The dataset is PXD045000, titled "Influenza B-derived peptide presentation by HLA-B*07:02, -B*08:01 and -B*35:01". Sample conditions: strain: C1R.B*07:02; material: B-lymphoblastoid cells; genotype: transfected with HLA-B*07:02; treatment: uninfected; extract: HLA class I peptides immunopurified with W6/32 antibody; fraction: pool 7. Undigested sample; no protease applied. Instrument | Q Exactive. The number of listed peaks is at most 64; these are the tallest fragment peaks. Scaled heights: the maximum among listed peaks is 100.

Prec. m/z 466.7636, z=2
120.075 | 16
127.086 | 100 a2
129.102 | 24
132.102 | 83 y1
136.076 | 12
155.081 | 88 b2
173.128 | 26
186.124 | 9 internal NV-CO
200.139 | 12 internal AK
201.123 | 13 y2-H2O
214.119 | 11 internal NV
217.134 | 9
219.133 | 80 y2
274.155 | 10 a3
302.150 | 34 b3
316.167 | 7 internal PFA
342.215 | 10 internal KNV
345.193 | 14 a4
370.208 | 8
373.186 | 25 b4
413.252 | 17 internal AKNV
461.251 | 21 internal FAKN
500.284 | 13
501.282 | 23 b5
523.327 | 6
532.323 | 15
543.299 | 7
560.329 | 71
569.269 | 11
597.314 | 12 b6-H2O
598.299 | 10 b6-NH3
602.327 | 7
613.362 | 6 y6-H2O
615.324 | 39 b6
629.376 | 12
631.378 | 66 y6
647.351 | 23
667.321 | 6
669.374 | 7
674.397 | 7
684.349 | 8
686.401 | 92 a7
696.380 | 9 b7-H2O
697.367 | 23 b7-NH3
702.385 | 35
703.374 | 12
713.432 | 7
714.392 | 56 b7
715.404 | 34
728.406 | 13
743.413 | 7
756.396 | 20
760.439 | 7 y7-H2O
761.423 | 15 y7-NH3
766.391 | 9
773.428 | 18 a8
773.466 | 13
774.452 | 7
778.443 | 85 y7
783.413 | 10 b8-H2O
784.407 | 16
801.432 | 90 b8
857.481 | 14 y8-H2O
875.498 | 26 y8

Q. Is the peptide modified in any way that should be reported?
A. No modifications to list.

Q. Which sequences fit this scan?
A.
1. GPFAKNVSL 99%